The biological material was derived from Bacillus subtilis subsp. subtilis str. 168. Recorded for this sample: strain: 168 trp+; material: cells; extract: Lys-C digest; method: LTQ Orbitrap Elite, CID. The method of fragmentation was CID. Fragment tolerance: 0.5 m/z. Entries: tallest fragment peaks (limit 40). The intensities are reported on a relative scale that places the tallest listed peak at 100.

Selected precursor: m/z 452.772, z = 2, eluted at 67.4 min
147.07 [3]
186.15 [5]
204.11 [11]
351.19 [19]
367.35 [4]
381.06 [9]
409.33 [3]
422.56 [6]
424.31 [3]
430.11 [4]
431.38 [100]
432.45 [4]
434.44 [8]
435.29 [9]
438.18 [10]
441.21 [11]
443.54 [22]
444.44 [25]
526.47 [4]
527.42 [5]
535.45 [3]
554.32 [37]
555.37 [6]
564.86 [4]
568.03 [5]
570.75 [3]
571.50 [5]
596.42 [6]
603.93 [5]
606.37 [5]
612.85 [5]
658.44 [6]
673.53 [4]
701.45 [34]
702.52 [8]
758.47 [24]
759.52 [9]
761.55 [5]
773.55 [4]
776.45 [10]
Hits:
  (carb)-VRAAIFGK (confidence 85%)
  other (confidence 15%)
Elemental formula: C41H69N13O10; Calculated mass: 903.5290 Da; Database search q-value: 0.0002; Protein match: Uncharacterized protein YqjE (yqjE, P54542); Location: 181-188; Taxon: Bacillus subtilis; Observed mass: 903.529 Da
Assignments: 147.07 [y1], 186.15 [y2-H2O], 204.11 [y2], 351.19 [y3], 424.31 [b4-NH3], 441.21 [b4], 443.54 [precursor-H2O(2+)], 535.45 [y5], 554.32 [b5], 555.37 [b5 M+1], 606.37 [y6], 701.45 [b6], 702.52 [b6 M+1], 758.47 [b7], 759.52 [b7 M+1]